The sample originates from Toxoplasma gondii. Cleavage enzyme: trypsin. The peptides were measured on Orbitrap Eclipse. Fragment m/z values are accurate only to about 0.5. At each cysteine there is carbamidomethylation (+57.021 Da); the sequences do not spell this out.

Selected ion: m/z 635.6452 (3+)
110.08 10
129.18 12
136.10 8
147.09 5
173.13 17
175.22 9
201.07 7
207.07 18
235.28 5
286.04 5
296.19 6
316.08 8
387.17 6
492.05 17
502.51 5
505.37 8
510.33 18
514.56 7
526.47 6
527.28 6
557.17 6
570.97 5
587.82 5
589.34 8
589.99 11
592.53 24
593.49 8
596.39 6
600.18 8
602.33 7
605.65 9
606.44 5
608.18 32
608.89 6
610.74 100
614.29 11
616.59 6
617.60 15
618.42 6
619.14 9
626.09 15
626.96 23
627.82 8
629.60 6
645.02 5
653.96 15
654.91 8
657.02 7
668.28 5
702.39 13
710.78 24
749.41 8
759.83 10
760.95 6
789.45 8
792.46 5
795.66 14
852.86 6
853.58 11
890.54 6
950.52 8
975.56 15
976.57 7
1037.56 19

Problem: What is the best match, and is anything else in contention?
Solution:
* SLDAVLGTSAHSHHSGNSK [99%]

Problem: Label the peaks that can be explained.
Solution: 147.09 y1, 492.05 y5, 653.96 y13 2+, 710.78 y14 2+, 759.83 y15 2+, 795.66 y16 2+, 852.86 y17 2+, 201.07 b2, 316.08 b3, 129.18 y1-H2O, 749.41 y7-NH3, 173.13 a2, 110.08 Imm-H

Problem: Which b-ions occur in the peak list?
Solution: b2 and b3.